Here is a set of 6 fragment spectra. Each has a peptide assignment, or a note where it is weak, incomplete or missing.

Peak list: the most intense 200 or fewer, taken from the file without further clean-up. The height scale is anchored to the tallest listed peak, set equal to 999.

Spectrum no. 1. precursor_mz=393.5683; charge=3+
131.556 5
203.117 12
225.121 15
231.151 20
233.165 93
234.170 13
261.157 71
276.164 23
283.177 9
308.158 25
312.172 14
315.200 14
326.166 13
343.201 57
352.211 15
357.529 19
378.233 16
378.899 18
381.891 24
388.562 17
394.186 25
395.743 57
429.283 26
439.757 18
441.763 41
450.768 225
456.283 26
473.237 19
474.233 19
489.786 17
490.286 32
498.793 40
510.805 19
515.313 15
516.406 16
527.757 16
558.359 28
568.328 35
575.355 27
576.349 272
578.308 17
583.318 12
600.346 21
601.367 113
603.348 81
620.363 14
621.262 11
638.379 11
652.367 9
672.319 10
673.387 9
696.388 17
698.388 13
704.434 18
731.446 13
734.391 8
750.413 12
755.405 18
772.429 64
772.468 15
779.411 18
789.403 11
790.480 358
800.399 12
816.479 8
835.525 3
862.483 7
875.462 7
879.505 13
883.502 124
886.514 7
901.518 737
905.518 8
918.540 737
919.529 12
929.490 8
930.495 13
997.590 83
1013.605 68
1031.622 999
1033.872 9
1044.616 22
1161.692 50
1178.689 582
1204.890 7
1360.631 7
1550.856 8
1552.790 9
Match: FLQK(hib)FKPGK
Chance of being right: 90%
Not ruled out: n/a
Explained peaks: 233.165 [a2]; 234.170 [a2 13C]; 261.157 [b2]; 283.177 [y3-H2O]; 395.743 [y6(2+)]; 429.283 [y4]; 439.757 [b6(2+)]; 456.283 [int(LQK(hib))]; 575.355 [a4]; 576.349 [y5]; 603.348 [b4]; 750.413 [b5]; 790.480 [y6]; 901.518 [y7-NH3]; 918.540 [y7]; 1031.622 [y8]; 1178.689 [parent]

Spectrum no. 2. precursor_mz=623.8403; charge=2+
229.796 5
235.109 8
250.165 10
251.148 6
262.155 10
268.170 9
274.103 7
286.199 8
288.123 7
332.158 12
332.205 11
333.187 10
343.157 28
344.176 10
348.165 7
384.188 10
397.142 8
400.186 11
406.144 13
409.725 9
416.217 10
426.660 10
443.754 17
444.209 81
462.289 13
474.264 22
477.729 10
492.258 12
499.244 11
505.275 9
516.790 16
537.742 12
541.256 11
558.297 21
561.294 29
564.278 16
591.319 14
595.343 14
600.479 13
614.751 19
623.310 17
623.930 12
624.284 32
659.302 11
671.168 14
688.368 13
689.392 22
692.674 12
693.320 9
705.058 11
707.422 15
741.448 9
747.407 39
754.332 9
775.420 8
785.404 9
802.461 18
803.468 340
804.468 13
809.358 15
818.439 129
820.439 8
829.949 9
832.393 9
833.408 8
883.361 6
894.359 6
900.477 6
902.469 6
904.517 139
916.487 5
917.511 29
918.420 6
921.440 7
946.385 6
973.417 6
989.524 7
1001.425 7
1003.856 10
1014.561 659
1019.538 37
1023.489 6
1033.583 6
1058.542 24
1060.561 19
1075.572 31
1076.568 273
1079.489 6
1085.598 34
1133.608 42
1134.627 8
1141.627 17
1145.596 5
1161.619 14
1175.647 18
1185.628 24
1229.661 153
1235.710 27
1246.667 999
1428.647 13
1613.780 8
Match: AVGDTPIMK(hib)TK
Chance of being right: 70%
Not ruled out: AVGDTPIMKTK(hib) (15%)
Explained peaks (best match): 274.103 [int(GDT)]; 343.157 [b4]; 443.754 [y7-H2O(2+)]; 444.209 [b5]; 462.289 [y3]; 541.256 [b6]; 689.392 [y5-NH3]; 803.468 [y6]; 804.468 [y6 13C]; 904.517 [y7]; 1019.538 [y8]; 1058.542 [y9-H2O]; 1076.568 [y9]; 1175.647 [y10]; 1246.667 [parent]

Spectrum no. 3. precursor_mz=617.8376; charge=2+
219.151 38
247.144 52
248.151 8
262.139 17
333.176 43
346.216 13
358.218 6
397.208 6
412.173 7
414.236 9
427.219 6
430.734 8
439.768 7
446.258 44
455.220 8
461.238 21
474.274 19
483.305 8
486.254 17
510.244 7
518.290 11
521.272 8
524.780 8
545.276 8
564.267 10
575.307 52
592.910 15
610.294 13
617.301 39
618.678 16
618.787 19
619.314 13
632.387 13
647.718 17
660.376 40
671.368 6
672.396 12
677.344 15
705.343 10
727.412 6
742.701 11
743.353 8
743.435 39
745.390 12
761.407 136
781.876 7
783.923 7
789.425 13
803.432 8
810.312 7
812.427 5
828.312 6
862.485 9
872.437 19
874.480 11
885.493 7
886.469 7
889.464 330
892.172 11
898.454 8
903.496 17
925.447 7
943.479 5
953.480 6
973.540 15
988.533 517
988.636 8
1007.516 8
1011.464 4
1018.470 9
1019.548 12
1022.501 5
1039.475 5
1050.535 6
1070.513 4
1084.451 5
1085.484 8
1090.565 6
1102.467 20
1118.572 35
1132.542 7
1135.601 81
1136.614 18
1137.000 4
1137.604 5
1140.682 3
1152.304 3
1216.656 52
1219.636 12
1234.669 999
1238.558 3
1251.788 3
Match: VFVQK(cm)EIADK
Chance of being right: 75%
Not ruled out: n/a
Explained peaks: 219.151 [a2]; 247.144 [b2]; 262.139 [y2]; 333.176 [y3]; 346.216 [b3]; 414.236 [int(VQK(cm))]; 446.258 [y4]; 474.274 [b4]; 486.254 [y8-NH3(2+)]; 575.307 [y5]; 660.376 [b5]; 761.407 [y6]; 789.425 [b6]; 872.437 [y7-NH3]; 889.464 [y7]; 973.540 [b8]; 988.533 [y8]; 1118.572 [y9-NH3]; 1135.601 [y9]; 1136.614 [y9 13C]; 1234.669 [parent]

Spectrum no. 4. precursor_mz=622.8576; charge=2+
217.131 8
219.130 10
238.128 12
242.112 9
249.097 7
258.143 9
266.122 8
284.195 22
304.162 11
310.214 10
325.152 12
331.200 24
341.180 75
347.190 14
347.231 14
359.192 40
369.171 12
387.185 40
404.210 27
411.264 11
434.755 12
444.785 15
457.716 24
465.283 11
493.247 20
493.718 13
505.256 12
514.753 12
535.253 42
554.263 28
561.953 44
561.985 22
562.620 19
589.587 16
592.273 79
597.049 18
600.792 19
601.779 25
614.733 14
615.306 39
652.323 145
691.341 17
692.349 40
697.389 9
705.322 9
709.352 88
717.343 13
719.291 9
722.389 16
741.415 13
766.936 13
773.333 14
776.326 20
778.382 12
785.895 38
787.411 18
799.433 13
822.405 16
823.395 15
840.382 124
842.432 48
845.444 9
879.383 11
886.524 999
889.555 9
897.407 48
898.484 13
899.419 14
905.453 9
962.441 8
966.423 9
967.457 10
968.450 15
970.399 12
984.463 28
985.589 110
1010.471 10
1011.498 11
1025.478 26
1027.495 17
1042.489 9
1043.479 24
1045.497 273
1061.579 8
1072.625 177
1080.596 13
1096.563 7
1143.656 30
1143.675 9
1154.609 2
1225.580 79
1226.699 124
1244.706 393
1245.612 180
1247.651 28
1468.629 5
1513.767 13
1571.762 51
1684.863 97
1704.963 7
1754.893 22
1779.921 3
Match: TASVPK(hib)VETVK
Chance of being right: 85%
Not ruled out: n/a
Explained peaks: 242.112 [b3-H2O]; 258.143 [int(ASV)]; 331.200 [a4]; 341.180 [b4-H2O]; 347.231 [y3]; 359.192 [b4]; 434.755 [y7-H2O(2+)]; 886.524 [y7]; 898.484 [b8]; 985.589 [y8]; 1072.625 [y9]; 1080.596 [b10-H2O]; 1143.656 [y10]; 1244.706 [parent]

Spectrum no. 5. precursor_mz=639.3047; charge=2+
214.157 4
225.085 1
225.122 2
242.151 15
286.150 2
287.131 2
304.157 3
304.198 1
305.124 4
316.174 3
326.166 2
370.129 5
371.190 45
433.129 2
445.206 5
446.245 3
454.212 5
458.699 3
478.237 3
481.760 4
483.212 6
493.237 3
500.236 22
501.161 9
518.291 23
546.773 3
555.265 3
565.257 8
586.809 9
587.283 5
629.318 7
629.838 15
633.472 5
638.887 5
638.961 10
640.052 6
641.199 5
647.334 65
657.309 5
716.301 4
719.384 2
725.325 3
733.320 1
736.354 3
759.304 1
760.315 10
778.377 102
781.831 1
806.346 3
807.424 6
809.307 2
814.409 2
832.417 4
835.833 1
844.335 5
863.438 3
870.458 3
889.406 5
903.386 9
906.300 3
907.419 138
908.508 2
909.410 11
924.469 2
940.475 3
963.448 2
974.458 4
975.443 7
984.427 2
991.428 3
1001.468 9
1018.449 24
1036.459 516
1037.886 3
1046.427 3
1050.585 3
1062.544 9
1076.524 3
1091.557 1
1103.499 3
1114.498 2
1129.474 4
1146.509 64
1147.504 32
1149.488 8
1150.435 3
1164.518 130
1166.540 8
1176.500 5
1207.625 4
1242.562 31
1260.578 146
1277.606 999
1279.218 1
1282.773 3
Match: IQEEMEK(hib)ER
Chance of being right: 90%
Not ruled out: n/a
Explained peaks: 214.157 [a2]; 225.122 [b2-NH3]; 242.151 [b2]; 286.150 [y2-H2O]; 287.131 [y2-NH3]; 304.157 [y2]; 371.190 [b3]; 445.206 [y6-H2O(2+)]; 454.212 [y6(2+)]; 483.212 [b4-NH3]; 500.236 [b4]; 518.291 [y3]; 629.318 [y4-H2O]; 647.334 [y4]; 760.315 [b6]; 778.377 [y5]; 889.406 [y6-H2O]; 907.419 [y6]; 974.458 [b7]; 1018.449 [y7-H2O]; 1036.459 [y7]; 1103.499 [b8]; 1146.509 [y8-H2O]; 1147.504 [y8-H2O 13C]; 1164.518 [y8]; 1277.606 [parent]

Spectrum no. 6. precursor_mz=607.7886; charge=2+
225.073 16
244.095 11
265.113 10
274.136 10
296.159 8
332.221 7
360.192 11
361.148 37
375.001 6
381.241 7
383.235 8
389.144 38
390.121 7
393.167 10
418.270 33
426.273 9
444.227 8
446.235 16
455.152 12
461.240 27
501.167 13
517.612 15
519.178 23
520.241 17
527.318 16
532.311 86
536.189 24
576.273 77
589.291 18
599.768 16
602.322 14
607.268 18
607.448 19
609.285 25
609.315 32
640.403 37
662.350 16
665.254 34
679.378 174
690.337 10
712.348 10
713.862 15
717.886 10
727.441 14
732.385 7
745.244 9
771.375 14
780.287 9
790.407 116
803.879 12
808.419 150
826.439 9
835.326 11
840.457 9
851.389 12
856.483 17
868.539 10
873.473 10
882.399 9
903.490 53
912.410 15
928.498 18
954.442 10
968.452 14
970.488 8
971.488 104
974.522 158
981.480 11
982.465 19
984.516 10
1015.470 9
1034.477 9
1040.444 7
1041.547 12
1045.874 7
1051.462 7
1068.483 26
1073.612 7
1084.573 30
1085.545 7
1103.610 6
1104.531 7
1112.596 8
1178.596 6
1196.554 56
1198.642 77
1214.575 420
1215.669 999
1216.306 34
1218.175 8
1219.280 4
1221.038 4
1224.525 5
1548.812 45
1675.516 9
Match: ENYEFNGK(hib)K
Chance of being right: 85%
Not ruled out: n/a
Explained peaks: 244.095 [b2]; 389.144 [b3-H2O]; 418.270 [y3]; 519.178 [b4-NH3]; 532.311 [y4]; 536.189 [b4]; 662.350 [y5-NH3]; 665.254 [b5-H2O]; 679.378 [y5]; 780.287 [b6-NH3]; 790.407 [y6-H2O]; 808.419 [y6]; 971.488 [y7]; 1068.483 [b8]; 1085.545 [y8]; 1214.575 [parent]

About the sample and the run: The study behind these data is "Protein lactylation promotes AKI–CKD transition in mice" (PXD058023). Material from Mus musculus was analysed. The enzyme used for digestion was trypsin. Instrument of acquisition: timsTOF Pro. The peak lists were processed by MaxQuant, which moves fragments of known charge to their 1+ m/z.